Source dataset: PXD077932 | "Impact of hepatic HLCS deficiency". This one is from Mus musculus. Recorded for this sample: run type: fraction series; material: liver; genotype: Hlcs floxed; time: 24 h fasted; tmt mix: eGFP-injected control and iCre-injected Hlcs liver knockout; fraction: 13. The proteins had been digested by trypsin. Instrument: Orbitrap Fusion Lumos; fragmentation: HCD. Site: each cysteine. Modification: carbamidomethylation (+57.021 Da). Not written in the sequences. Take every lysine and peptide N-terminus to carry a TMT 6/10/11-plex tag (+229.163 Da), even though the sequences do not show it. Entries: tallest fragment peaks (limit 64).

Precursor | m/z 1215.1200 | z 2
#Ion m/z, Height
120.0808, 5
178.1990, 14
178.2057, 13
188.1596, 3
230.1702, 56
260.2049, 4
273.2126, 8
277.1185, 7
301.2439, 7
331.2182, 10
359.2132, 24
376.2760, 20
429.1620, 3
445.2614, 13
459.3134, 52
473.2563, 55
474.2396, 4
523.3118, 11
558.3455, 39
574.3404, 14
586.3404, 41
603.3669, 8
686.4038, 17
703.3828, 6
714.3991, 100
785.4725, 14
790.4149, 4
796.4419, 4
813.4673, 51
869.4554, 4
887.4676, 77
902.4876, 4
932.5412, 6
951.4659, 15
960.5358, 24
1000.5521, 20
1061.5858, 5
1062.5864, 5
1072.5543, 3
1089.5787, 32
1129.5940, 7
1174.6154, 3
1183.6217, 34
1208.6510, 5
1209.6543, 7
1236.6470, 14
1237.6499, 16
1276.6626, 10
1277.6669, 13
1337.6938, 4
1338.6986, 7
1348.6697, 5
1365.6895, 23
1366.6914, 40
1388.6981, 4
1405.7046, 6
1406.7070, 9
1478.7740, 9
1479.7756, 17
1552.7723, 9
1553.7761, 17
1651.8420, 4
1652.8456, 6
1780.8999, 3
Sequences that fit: {"ENIQVFEFELPSEDM(ox)K": 0.99}
Modifications: oxidation on M15
Molecular formula: C103[13C]8H171N21[15N]2O35S
Matched intensity: 83%
Backbone bonds with an ion: 12 of 15
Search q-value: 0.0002
Protein: Aldo-keto reductase family 1, member C19 (Akr1c19, G3X9Y6)
Position in protein: 279-294
Protein's organism: Mus musculus
Neutral mass: 2428.225 Da
Order not fixed by the main ion series: P11-D14
Assigned peaks:
mz,ion
120.0808,immonium F
230.1702,tag ion
277.1185,int FE
331.2182,a1
359.2132,b1
376.2760,y1
429.1620,int PSED
445.2614,a2
459.3134,y2-CH4SO
473.2563,b2
523.3118,y2
558.3455,a3
574.3404,y3-CH4SO
586.3404,b3
686.4038,a4
703.3828,y4-CH4SO
714.3991,b4
785.4725,a5
790.4149,y5-CH4SO
796.4419,b5-NH3
813.4673,b5
887.4676,y6-CH4SO
932.5412,a6
951.4659,y6
960.5358,b6
1000.5521,y7-CH4SO
1061.5858,a7
1062.5864,a7 13C
1072.5543,b7-NH3
1089.5787,b7
1129.5940,y8-CH4SO
1208.6510,a8
1209.6543,a8 13C
1236.6470,b8
1237.6499,b8 13C
1276.6626,y9-CH4SO
1277.6669,y9-CH4SO 13C
1337.6938,a9
1348.6697,b9-NH3
1365.6895,b9
1405.7046,y10-CH4SO
1406.7070,y10-CH4SO 13C
1478.7740,b10
1479.7756,b10 13C
1552.7723,y11-CH4SO
1651.8420,y12-CH4SO
1652.8456,y12-CH4SO 13C